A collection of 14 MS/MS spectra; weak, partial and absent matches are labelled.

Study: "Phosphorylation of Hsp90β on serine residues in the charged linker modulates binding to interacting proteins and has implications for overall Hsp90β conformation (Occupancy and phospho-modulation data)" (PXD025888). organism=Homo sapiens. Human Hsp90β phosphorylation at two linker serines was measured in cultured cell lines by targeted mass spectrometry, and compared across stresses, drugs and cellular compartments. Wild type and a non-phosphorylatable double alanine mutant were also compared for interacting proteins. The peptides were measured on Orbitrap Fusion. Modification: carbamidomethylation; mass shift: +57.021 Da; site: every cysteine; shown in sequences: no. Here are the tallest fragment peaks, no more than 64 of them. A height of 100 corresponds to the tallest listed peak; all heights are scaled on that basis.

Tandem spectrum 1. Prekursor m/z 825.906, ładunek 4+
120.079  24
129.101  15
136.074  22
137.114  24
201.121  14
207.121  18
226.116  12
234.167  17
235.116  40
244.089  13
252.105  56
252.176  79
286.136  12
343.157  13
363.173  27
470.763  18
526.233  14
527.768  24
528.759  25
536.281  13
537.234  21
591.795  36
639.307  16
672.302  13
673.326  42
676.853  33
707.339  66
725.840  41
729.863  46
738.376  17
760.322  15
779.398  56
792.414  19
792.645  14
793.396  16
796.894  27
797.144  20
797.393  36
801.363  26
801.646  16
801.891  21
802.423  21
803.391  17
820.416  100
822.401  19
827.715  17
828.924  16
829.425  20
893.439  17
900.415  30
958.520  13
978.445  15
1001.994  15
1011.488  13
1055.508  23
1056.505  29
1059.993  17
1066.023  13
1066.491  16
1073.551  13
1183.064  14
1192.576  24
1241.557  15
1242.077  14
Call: HNGIDGLIPHQYIVVQDTEDGVVER(+10)SS(ph)PK(+8)
P(correct): 90%
Alternative assignments: HNGIDGLIPHQYIVVQDTEDGVVER(+10)S(ph)SPK(+8), probability 10%
Localization is not certain.
What each peak is under the best match:
ion	m/z
b8+	820.42
y2+	252.18
b7+	707.34
b2+	252.11
b14++	779.40
b13++	729.86
b12++	673.33
PH internal	235.12
b11++	591.80
y7+	900.42
y9+	1056.51
PHQ internal	363.17
y6+	801.36
y9++	528.76
y1-H2O+	137.11
b10++	527.77
imm(Y)	136.07
b8-H2O+	802.42
b5+	537.23
b15++ isotope	829.43
a8+	792.41
PH-CO internal	207.12
y2-H2O+	234.17
y21+++	827.72
PHQYIV internal	738.38
b8-NH3+	803.39
y18++	1059.99
PHQYI internal	639.31
b15++	828.92
y17++	978.45
b23-NH3++	1242.08
PHQY internal	526.23
VQD internal	343.16
QD internal	244.09
y9-H3PO4+	958.52
y10-H3PO4+	1073.55
y5+	672.30
GID internal	286.14

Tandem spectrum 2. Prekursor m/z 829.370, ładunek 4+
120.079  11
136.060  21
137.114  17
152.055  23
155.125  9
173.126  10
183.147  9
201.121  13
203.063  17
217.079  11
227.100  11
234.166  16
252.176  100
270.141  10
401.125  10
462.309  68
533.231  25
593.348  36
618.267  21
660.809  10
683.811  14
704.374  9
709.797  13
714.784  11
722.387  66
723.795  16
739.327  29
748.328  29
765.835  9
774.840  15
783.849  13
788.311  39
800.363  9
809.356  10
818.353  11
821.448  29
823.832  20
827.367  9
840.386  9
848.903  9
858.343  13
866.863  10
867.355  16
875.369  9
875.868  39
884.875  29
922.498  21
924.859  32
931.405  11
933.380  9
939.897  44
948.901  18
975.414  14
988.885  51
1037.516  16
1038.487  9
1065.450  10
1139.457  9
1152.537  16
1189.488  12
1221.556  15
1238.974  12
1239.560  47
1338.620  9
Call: R(+10)TR(+10)EEEEDS(ph)TIEASDQVSDDTVEMPLPK(+8)
P(correct): 80%
Alternative assignments: R(+10)TR(+10)EEEEDST(ph)IEASDQVSDDTVEMPLPK(+8), probability 15%
Localization is not certain.
What each peak is under the best match:
ion	m/z
y2+	252.18
y4+	462.31
y6+	722.39
b16++	988.89
y11+	1239.56
b16-H3PO4++	939.90
b12++	788.31
b15-H3PO4++	875.87
y5+	593.35
b15++	924.86
y7+	821.45
b12-H3PO4++	739.33
b8++	533.23
b10-H3PO4++	618.27
y8+	922.50
b13++	823.83
y1-H2O+	137.11
SD internal	203.06
y10+	1152.54
b11++	723.80
b14++	867.36
y9+	1037.52
y2-H2O+	234.17
y11-H2O+	1221.56
b13-H3PO4++	774.84
b14-H2O++	858.34
TV internal	201.12
b21-NH3++	1238.97
b14-H3PO4++	818.35
DT internal	217.08
b11-H2O++	714.78
TV-CO internal	173.13
y12-H2O++	660.81
b8+	1065.45
y6-H2O+	704.37
b19++	1139.46
y1+	155.13

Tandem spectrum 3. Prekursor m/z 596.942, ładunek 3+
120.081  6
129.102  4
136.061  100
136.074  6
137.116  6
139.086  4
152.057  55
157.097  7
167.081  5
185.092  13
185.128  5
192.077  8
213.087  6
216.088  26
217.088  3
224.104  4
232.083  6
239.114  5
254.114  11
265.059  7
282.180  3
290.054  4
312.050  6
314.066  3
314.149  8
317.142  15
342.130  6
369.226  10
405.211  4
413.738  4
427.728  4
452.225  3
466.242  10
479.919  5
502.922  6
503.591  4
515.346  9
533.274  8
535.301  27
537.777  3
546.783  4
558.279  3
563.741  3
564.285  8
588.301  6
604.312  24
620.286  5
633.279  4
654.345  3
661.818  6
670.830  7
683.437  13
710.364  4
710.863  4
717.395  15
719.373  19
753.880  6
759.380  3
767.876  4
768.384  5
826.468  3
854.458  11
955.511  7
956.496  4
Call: SPS(ph)PFTHTHLAQGYR(+10)
P(correct): 70%
Alternative assignments: S(ph)PSPFTHTHLAQGYR(+10), probability 15%; SPSPFT(ph)HTHLAQGYR(+10), probability 10%
Localization is not certain.
What each peak is under the best match:
ion	m/z
y5+	604.31
y12++	719.37
y6+	717.40
b2+	185.09
y7+	854.46
b3-H3PO4+	254.11
prec-H3PO4+++	564.29
y4+	533.27
y11++	670.83
y8+	955.51
a2+	157.10
imm(F)	120.08
y10-H2O++	588.30
b14-H3PO4++	753.88
imm(Y)	136.07
y12+++	479.92
y1+	185.13
b2-H2O+	167.08
y12-NH3++	710.86
y3+	405.21
y7++	427.73
y9++	546.78
y12-H2O++	710.36
y9-H2O++	537.78

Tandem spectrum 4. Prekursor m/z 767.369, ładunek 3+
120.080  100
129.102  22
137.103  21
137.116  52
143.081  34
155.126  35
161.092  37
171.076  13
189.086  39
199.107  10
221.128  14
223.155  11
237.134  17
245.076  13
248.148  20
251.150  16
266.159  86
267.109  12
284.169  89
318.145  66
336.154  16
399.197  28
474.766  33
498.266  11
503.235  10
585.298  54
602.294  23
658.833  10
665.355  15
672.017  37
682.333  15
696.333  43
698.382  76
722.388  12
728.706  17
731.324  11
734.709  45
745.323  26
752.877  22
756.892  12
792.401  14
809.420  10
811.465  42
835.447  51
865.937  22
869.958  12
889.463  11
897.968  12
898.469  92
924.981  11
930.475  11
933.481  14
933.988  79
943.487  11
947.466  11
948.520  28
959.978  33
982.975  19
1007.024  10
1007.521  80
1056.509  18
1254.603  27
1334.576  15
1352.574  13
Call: STFAGS(ph)PER(+10)ESIHILSVDEK(+8)
P(correct): 99%
What each peak is:
ion	m/z
imm(F)	120.08
y16-H3PO4++	898.47
y2+	284.17
y2-H2O+	266.16
y18-H3PO4++	1007.52
y17-H3PO4++	933.99
y6+	698.38
b3-H2O+	318.15
y5+	585.30
y1-H2O+	137.12
y14++	835.45
prec-H3PO4+++	734.71
b13-H3PO4++	696.33
y7+	811.47
b2+	189.09
a2+	161.09
y1+	155.13
y8++	474.77
b18-H3PO4++	959.98
y8+	948.52
y3+	399.20
b12-H3PO4+	1254.60
b13++	745.32
b14-H3PO4++	752.88
y17++	982.98
y18++	1056.51
b3+	336.15
IH internal	251.15
b12-H2O+	1334.58
DE internal	245.08
b2-H2O+	171.08
b12+	1352.57
y15-H3PO4++	869.96
y4+	498.27
IH-CO internal	223.16
y16++	947.47
b15-H3PO4++	809.42

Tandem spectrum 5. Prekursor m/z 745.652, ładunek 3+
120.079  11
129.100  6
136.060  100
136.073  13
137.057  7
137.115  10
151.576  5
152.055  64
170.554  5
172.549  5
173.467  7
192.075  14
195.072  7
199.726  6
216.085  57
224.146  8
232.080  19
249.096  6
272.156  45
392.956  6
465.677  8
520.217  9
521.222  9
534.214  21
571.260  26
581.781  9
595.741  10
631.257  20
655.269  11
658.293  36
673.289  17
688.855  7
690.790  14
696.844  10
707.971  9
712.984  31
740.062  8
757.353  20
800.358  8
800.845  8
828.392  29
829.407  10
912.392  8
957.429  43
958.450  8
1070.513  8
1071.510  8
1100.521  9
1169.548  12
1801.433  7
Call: FS(ph)PSHSSMSHLEAVSPSDSR(+10)
P(correct): 85%
Alternative assignments: FSPS(ph)HSSMSHLEAVSPSDSR(+10), probability 10%
Localization is not certain.
What each peak is under the best match:
ion	m/z
y2+	272.16
y9+	957.43
y6+	658.29
prec-H3PO4+++	712.98
y8+	828.39
y5+	571.26
b10-H3PO4++	534.21
y7+	757.35
b13-H3PO4++	690.79
imm(F)	120.08
b12-H3PO4++	655.27
y8+ isotope	829.41
y10+ isotope	1071.51
y15++	800.36
b9-H3PO4++	465.68
y10+	1070.51
y17++	912.39

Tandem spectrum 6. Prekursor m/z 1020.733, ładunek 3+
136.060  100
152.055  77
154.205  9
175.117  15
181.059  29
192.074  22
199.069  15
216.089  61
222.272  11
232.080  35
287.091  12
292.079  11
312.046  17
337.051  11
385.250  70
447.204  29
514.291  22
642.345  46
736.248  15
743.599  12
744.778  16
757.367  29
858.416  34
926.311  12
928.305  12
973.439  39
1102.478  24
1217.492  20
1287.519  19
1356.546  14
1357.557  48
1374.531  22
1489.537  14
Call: no reliable match

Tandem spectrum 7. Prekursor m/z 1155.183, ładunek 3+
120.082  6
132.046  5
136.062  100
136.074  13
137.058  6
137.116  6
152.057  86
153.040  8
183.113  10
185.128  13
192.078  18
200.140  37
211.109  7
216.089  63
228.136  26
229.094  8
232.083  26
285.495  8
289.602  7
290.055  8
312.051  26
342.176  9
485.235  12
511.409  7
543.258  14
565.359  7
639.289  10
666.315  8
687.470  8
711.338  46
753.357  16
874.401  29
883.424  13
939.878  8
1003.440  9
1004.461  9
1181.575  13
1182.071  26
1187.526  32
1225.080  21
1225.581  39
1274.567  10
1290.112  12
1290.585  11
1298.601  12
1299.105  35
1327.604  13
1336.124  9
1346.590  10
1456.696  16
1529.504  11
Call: unidentified

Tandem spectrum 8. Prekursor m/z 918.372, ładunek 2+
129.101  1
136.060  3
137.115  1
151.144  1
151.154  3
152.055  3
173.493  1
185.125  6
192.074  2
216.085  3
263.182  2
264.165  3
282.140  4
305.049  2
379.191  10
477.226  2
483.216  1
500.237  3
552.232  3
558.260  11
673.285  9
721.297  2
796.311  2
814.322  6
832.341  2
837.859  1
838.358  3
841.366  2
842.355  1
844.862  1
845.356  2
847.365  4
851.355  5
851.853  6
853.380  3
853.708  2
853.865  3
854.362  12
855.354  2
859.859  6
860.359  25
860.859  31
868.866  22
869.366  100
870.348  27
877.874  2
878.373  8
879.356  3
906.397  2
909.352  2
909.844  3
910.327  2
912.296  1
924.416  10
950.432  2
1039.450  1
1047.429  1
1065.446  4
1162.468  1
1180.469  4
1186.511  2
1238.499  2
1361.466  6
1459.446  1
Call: R(+10)DNSS(ph)FDK(+8)DDNQMR(+10)
P(correct): 90%
Alternative assignments: R(+10)DNS(ph)SFDK(+8)DDNQMR(+10), probability 5%
Localization is not certain.
What each peak is under the best match:
ion	m/z
prec-H3PO4++	869.37
y4+	558.26
y7+	924.42
y5+	673.29
b7-H3PO4+	814.32
y1+	185.13
b2+	282.14
b9-H3PO4+	1065.45
b10-H3PO4+	1180.47
prec-NH3++	909.84
b5-H3PO4+	552.23
y9+	1186.51
y7-H2O+	906.40
b8-H3PO4+	950.43
prec-H2O++	909.35
y8+	1039.45
b7+	912.30
b4+	483.22

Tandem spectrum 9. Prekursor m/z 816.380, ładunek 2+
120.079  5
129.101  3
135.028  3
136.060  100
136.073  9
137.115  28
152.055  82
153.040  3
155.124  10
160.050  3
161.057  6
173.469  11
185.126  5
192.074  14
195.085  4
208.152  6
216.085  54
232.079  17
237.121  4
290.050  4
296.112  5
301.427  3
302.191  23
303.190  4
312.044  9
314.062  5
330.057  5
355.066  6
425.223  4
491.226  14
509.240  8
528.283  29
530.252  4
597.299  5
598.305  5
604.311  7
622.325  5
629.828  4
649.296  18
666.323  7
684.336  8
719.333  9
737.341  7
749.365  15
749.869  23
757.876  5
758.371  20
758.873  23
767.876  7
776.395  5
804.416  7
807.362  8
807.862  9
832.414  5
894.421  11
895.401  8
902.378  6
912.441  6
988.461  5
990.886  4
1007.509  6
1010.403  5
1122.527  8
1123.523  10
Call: EGAK(+8)DIDISS(ph)PEFK(+8)
P(correct): 90%
Alternative assignments: EGAK(+8)DIDIS(ph)SPEFK(+8), probability 10%
Localization is not certain.
What each peak is under the best match:
ion	m/z
y4+	528.28
y1-H2O+	137.12
y2+	302.19
b5-H2O+	491.23
y9+	1123.52
y1+	155.12
b7-H2O+	719.33
prec-NH3++	807.86
y7+	895.40
prec-H2O++	807.36
b5+	509.24
y6-H3PO4+	684.34
b6-H2O+	604.31
b7+	737.34
y8-H3PO4+	912.44
b6+	622.33
y8+	1010.40
y5-H3PO4+	597.30
imm(F)	120.08
b8-H2O+	832.41
y2+ isotope	303.19

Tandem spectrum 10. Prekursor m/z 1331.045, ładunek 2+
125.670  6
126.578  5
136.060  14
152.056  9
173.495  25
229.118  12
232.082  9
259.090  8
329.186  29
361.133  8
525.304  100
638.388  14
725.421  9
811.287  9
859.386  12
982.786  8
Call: unassigned

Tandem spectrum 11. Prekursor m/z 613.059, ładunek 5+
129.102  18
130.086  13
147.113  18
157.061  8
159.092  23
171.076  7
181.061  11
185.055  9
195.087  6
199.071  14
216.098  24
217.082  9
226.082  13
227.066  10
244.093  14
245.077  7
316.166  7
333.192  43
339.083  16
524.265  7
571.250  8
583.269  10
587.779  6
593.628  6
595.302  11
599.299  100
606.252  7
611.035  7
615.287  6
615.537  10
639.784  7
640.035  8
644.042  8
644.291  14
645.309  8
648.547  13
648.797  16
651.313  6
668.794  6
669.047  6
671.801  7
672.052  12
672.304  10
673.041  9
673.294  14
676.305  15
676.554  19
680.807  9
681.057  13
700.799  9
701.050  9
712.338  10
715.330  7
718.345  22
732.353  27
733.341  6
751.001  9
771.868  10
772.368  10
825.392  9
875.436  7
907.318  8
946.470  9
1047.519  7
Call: unknown

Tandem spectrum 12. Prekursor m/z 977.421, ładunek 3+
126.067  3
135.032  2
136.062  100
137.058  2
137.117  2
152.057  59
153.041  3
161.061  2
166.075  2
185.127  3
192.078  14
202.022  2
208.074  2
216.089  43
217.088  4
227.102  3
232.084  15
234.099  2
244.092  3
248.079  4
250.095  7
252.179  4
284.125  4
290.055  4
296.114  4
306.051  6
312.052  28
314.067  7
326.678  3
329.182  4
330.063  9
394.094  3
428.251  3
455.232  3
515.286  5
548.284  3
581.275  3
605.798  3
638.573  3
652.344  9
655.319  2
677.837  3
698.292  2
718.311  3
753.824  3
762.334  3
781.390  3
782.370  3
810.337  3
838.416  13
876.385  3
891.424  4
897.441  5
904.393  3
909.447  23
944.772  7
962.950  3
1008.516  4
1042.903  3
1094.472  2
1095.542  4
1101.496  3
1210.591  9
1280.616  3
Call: unknown

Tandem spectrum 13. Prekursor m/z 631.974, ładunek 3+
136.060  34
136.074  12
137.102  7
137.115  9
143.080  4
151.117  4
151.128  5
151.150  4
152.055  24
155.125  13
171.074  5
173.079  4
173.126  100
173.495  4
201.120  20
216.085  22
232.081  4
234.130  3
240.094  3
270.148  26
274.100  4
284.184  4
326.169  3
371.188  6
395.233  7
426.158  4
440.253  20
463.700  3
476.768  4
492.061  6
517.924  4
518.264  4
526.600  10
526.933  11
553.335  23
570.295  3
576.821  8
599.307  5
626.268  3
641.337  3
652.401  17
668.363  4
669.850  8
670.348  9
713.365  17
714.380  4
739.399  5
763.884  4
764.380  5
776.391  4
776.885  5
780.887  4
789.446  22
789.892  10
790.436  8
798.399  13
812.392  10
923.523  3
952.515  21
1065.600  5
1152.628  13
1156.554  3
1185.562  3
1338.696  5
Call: SLS(ph)TSGESLYHVLGLDK(+8)
P(correct): 95%
What each peak is:
ion	m/z
a2+	173.13
y2+	270.15
y5+	553.34
y7+	789.45
y8+	952.52
b2+	201.12
y4+	440.25
y6+	652.40
y13++	713.37
y15-H3PO4++	798.40
y1+	155.13
y10+	1152.63
imm(Y)	136.07
y1-H2O+	137.12
y12++ isotope	670.35
y10++	576.82
y12++	669.85
y7+ isotope	790.44
y7++	395.23
b4-H3PO4+	371.19
y14++ isotope	764.38
prec-H3PO4+++	599.31
y12+	1338.70
y9+	1065.60
y14++	763.88
y8++	476.77
SGE internal	274.10
y11++	641.34

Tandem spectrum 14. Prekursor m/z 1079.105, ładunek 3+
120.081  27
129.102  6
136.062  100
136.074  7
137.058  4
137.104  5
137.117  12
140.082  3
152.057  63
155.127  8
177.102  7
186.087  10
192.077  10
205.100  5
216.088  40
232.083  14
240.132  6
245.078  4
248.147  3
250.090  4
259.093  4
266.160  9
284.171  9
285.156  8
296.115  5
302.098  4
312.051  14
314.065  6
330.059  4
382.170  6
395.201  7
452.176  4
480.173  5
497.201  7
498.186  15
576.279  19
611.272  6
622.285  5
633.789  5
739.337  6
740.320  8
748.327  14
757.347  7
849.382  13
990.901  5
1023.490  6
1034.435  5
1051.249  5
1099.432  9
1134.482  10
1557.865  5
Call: unidentified